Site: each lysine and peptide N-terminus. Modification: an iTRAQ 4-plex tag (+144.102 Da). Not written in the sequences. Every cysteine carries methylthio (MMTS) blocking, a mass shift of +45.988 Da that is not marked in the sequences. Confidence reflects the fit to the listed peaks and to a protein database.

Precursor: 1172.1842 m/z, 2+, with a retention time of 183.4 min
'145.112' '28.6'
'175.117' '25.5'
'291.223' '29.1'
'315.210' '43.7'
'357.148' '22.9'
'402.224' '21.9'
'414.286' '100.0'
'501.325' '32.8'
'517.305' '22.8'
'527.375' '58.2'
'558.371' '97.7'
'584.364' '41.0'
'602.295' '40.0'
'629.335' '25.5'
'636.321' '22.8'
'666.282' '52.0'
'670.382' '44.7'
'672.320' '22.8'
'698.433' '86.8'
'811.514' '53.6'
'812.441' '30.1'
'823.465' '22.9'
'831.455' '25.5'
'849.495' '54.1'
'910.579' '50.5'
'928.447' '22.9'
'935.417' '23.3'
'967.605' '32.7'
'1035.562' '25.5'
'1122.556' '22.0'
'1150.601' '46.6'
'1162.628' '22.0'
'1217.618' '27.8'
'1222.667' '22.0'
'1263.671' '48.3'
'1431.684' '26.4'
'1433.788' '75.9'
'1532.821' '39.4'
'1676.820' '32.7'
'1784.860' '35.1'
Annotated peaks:
y4: 558.37
y6: 849.50
y8: 1035.56
y9: 1150.60
y10: 1263.67
y12: 1433.79
y13: 1532.82
y14^2+: 823.47
b2: 315.21
b3: 414.29
b4: 527.38
b6: 698.43
b7: 811.51
b8: 910.58
b9: 967.61
Candidates:
1. GLVLGNLVGLIDADYQGPLK, probability 99%
PTMs: only the fixed ones | Matched intensity: 54% | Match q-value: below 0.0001 | From protein: dUTP diphosphatase (DN052_06435, A0A2W1K6J0) | Location: 77-96 | Protein's organism: Acidithiobacillus ferrooxidans | Order not fixed by the main ion series: G1-L2, G5-N6, A13-D14, Y15-Q16, G17-K20

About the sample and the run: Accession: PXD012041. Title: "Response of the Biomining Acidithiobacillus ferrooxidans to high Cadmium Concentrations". Sample: Acidithiobacillus ferrooxidans ATCC 53993. Experimental condition: strain: ATCC 53993; material: cells; itraq mix: control (114), adapted to 100 mM CdSO4 (115), 60 min shock in 75 mM CdSO4 (116). The protein sample was treated with trypsin for digestion. These spectra were measured on TripleTOF 5600.